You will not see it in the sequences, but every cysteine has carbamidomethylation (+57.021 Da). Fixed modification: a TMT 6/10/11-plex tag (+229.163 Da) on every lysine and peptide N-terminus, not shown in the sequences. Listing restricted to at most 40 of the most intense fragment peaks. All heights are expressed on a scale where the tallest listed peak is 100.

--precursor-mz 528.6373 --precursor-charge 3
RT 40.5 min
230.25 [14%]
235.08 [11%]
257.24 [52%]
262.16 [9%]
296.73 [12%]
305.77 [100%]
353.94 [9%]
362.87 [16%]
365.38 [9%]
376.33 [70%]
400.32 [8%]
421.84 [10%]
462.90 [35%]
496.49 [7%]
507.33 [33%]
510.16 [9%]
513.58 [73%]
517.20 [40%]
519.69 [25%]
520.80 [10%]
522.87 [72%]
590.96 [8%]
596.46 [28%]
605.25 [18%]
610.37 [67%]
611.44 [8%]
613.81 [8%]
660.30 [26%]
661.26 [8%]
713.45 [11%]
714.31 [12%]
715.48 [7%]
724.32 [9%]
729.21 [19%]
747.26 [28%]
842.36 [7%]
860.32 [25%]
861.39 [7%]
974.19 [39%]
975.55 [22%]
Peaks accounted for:
y4^2+	257.24
y5^2+	305.77
y3	400.32
y10^2+	596.46
y5	610.37
y5 iso1	611.44
b4	724.32
y6	747.26
y7	860.32
y7 iso1	861.39
b6	974.19
Match: YM(ox)AIIHPLQPR (95%)
Formula: C70[13C]4H119N18[15N]O17S | Monoisotopic mass: 1582.8857 Da | Error: +2.8 ppm | Explained intensity: 38% | Backbone bonds with an ion: 6 of 10 | Protein's organism: Homo sapiens | Precursor neutral mass: 1582.890 Da | Order taken from the database: M2-I4, Q9-R11

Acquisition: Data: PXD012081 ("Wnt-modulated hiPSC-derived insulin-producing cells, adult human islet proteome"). The material is from Homo sapiens. Experimental condition: run type: fraction series; material: hiPSC-derived pancreatic endocrine cells and adult pancreatic islets (mixed in TMT pool); extract: basic pH reversed-phase peptide fraction. Digested with trypsin. Mass spectrometer: Orbitrap Fusion. Fragmentation method: CID. MS2 resolution: low (0.5 m/z tolerance).